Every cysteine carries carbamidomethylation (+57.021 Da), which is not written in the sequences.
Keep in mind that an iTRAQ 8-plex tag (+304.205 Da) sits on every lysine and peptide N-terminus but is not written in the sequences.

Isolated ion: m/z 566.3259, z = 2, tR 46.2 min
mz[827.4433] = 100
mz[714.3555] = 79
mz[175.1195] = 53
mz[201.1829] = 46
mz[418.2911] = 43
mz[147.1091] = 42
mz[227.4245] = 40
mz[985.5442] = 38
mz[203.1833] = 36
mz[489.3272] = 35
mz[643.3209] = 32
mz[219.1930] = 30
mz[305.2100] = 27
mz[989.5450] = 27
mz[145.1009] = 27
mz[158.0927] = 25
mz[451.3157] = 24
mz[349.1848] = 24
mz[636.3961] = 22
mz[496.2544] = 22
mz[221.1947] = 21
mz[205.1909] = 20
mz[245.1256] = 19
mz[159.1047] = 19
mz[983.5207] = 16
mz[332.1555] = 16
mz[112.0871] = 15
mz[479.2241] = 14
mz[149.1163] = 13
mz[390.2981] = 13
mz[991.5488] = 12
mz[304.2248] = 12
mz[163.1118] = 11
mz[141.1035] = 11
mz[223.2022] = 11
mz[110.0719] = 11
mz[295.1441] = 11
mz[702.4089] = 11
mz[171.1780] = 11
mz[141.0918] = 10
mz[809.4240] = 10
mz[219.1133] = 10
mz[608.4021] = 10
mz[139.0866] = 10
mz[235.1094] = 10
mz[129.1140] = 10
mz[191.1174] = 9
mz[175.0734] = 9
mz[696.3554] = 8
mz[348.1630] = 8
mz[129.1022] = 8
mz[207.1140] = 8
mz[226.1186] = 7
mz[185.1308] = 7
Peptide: IAFFSSR
Probability correct: 0.95
Modified residues: only the fixed ones
Elemental formula: C46[13C]7H82N13[15N]O13
Precursor error: -1.6 ppm
Intensity explained: 40%
Bonds covered: 5 of 6
Fragment annotation: imm R-NH3 at 112.09, imm R at 129.11, y1-NH3 at 158.09, y1 at 175.12, y2-NH3 at 245.13, cleaved tag at 305.21, y3-NH3 at 332.16, y3 at 349.18, a1 at 390.30, b1 at 418.29, y4-NH3 at 479.22, b2 at 489.33, y4 at 496.25, a3 at 608.40, b3 at 636.40, y5 at 643.32, y6-H2O at 696.36, y6 at 714.36

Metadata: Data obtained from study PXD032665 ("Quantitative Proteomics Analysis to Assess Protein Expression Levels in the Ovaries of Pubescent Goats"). The specimen is from Capra hircus. Experimental condition: strain: Anhui white goat; material: ovary; itraq mix: prepubertal and pubertal ovaries. The proteins had been digested by trypsin. Measured on Q Exactive HF.